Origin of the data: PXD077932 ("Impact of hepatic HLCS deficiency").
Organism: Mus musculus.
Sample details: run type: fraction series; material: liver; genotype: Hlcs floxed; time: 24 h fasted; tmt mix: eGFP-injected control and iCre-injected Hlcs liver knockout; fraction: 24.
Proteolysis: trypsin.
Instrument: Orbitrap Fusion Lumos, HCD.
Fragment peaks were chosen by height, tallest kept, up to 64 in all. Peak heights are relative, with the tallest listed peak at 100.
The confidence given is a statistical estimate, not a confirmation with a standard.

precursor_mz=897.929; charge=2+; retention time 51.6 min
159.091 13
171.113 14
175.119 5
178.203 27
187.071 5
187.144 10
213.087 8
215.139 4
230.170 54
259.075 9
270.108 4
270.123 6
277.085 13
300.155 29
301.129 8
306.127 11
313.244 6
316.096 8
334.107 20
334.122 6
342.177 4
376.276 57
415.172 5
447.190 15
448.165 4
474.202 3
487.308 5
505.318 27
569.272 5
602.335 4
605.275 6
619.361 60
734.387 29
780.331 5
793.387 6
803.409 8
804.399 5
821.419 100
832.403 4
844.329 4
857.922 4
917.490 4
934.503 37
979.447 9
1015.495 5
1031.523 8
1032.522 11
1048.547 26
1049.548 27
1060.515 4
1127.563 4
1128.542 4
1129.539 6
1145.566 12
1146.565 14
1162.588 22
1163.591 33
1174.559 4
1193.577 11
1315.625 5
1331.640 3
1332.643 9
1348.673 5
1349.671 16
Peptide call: LGEM[Oxidation]WNNLSDNEK[TMT6plex]
Match confidence: 99%
Also possible: n/a
Modifications: oxidation on M4 and a TMT 6/10/11-plex tag on K13
Chemical formula: C73[13C]4H120N19[15N]O27S
Monoisotopic mass: 1793.8457 Da
Share of listed intensity explained: 75%
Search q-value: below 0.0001
Protein: High mobility group protein B3 (Hmgb3, O54879)
Protein positions: 127-139
Species: Mus musculus
Ions assigned: 159.09 (immonium W); 171.11 (b2); 187.07 (int(GE)); 230.17 (tag ion); 259.08 (int(EM[Oxidation]-H2O)); 277.09 (int(EM[Oxidation])); 300.16 (b3); 301.13 (int(WN)); 306.13 (int(M[Oxidation]W-CO)); 316.10 (int(GEM[Oxidation]-H2O)); 334.11 (int(GEM[Oxidation])); 334.12 (int(M[Oxidation]W)); 342.18 (int(NNL)); 376.28 (y1); 415.17 (int(WNN)); 447.19 (b4); 448.17 (int(M[Oxidation]WN)); 487.31 (y2-H2O); 505.32 (y2); 569.27 (b5-CH4SO); 602.34 (y3-NH3); 619.36 (y3); 734.39 (y4); 803.41 (y5-H2O); 804.40 (y5-NH3); 821.42 (y5); 844.33 (b7-NH3); 934.50 (y6); 1031.52 (y7-NH3); 1048.55 (y7); 1049.55 (y7+i); 1145.57 (y8-NH3); 1146.57 (y8-NH3+i); 1162.59 (y8); 1331.64 (y9-NH3); 1348.67 (y9)